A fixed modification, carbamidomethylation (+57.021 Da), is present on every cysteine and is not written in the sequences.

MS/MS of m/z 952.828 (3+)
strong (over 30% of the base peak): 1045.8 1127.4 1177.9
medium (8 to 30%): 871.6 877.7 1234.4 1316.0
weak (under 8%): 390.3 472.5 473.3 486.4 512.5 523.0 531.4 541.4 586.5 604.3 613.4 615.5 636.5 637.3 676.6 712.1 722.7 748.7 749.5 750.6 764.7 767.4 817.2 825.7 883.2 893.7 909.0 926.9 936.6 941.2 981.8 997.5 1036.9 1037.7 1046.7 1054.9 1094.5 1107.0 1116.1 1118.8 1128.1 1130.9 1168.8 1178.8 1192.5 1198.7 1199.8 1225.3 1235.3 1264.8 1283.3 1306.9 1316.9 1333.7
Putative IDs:
  LIYLTYPNNPTGSTATKEVFDEAIAK, 0.90
Modifications: none | Chemical formula: C130H202N30O42 | Calculated monoisotopic mass: 2855.4593 Da | Matched intensity: 74% | Bonds covered: 6 of 25 | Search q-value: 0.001 | From protein: Aminotransferase (NWMN_2460, A0A0H3KF73)
Interpreted peaks:
m/z 883.2: y17++
m/z 1045.8: y20++
m/z 1127.4: y21++
m/z 1177.9: y22++
m/z 1234.4: y23++
m/z 1316.0: y24++
m/z 877.7: y24+++
m/z 390.3: b3
m/z 604.3: b5
m/z 767.4: b6
m/z 1168.8: y22-H2O++
m/z 871.6: y24-H2O+++
m/z 749.5: b6-H2O
m/z 750.6: b6-H2O iso1

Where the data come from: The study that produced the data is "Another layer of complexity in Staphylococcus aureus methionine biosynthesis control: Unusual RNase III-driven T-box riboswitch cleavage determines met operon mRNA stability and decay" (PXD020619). The sample was sourced from Staphylococcus aureus subsp. aureus str. Newman. Enzyme: trypsin. Fragment masses are of low resolution, good to about 0.5 m/z.